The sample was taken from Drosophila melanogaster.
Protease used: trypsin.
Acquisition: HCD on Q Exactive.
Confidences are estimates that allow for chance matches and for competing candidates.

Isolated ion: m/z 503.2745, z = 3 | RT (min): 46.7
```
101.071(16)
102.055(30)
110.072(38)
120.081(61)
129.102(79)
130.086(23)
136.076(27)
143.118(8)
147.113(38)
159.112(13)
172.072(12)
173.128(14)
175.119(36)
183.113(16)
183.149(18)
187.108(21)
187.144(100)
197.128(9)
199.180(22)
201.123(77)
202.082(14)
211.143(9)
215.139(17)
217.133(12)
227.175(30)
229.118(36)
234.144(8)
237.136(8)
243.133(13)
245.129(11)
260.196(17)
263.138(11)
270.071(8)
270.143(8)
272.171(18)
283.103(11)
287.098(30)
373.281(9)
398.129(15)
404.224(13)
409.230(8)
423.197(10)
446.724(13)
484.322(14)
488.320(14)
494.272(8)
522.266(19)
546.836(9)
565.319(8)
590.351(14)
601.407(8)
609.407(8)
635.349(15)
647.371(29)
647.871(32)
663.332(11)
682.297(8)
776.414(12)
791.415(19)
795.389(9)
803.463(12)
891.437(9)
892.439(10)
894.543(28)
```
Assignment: VEGNDVGEVHVILK, strong
Mods: none; Formula: C66H110N18O22; Matched intensity: 41%; Source protein: U4/U6.U5 small nuclear ribonucleoprotein 27 kDa protein (ytr, Q8I7W6); Taxon: Drosophila melanogaster; Precursor neutral mass: 1506.802 Da
Ions assigned: 102.055: Imm-E, 110.072: Imm-H, 129.102: y1-H2O+, 130.086: y1-NH3+, 147.113: y1+, 187.144: y3++, 201.123: a2+, 229.118: b2+, 260.196: y2+, 287.098: int(GND), 373.281: y3+, 423.197: int(GEVH), 609.407: y5+, 894.543: y8+